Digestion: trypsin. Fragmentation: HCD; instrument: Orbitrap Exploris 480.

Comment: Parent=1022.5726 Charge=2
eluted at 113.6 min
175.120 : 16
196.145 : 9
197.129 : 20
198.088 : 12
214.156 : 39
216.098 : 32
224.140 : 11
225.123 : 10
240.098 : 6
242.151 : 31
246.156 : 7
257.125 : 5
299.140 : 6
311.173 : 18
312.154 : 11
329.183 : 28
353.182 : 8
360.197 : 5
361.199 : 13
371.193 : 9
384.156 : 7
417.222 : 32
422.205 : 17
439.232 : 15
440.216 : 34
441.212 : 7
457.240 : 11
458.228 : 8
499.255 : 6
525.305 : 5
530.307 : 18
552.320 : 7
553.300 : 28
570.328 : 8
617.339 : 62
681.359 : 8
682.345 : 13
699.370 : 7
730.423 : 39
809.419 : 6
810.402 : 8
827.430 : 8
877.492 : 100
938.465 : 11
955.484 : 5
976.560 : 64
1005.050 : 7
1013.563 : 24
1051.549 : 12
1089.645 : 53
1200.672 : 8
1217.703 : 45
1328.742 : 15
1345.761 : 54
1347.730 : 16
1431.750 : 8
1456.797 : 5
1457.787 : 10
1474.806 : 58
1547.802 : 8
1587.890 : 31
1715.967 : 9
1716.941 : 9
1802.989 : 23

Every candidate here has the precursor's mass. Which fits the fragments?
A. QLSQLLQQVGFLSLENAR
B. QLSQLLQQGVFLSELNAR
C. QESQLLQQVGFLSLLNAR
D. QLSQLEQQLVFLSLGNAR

QLSQLEQQLVFLSLGNAR, choice D.

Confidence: 0.90
Fragment assignments: y1 175.120, internal SQ-H2O 198.088, a2 214.156, internal SQ 216.098, b2-H2O 224.140, b2-NH3 225.123, b2 242.151, y2 246.156, internal QQ 257.125, b3-H2O 311.173, b3-NH3 312.154, b3 329.183, internal QLE-H2O 353.182, y3 360.197, internal QLE 371.193, y4 417.222, b4-H2O 439.232, b4-NH3 440.216, b4 457.240, internal SQLE 458.228, internal QLEQ 499.255, y5 530.307, b5-H2O 552.320, b5-NH3 553.300, b5 570.328, y6 617.339, b6-H2O 681.359, b6-NH3 682.345, b6 699.370, y7 730.423, b7-H2O 809.419, b7-NH3 810.402, b7 827.430, y8 877.492, b8-NH3 938.465, b8 955.484, y9 976.560, precursor-H2O++ 1013.563, b9-NH3 1051.549, y10 1089.645, y11-NH3 1200.672, y11 1217.703, y12-NH3 1328.742, y12 1345.761, y13-H2O 1456.797, y13-NH3 1457.787, y13 1474.806, y14 1587.890, y16 1802.989